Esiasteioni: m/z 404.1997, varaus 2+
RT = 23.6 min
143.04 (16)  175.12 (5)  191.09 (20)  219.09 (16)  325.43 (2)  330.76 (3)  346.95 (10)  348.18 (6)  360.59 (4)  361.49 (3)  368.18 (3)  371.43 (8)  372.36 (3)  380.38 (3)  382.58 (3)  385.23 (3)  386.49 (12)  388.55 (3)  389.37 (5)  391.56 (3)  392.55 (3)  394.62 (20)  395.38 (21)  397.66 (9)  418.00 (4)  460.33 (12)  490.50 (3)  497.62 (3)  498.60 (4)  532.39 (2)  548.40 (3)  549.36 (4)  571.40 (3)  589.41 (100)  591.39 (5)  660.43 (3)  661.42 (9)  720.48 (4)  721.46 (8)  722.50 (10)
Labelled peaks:
| m/z | ion |
|---|---|
| 389.37 | y_3 |
| 460.33 | y_4 |
| 589.41 | y_5 |
| 720.48 | y_6 |
| 219.09 | b_2 |
| 348.18 | b_3 |
| 532.39 | b_5 |
| 661.42 | b_6 |
| 571.40 | y_5-H2O |
| 191.09 | a_2 |
| 395.38 | p-H2O++ |
ID: SMEALEK
Conf.: 0.99
PTMs: none | Calculated mass: 806.3844 Da | Error: +0.5 ppm | Explained intensity: 55% | Neutral mass: 806.385 Da | Order taken from the database: none

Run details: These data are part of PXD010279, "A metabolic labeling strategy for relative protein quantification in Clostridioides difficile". Material from Clostridioides difficile 630 was analysed. The study establishes 15N metabolic labeling for relative protein quantification in Clostridioides difficile 630Δerm. Cytosolic proteomes of cells grown in complex medium (BHI) and two minimal media (CDMM, CDCM), harvested in late exponential and early stationary phase in biological triplicates, were spiked with a 15N-labelled heavy standard and compared with label-free quantification (NSAF, LFQ). Recorded for this sample: strain: 630Δerm; material: cells; extract: cytosolic protein fraction; medium: brain heart infusion (BHI) complex medium; time: late exponential phase; internal standard: 15N-labelled cells grown on 15N-CDCM. Enzyme: trypsin. Which instrument and fragmentation? LTQ Orbitrap Velos and CID. Expect fragment mass errors of up to 0.5 m/z.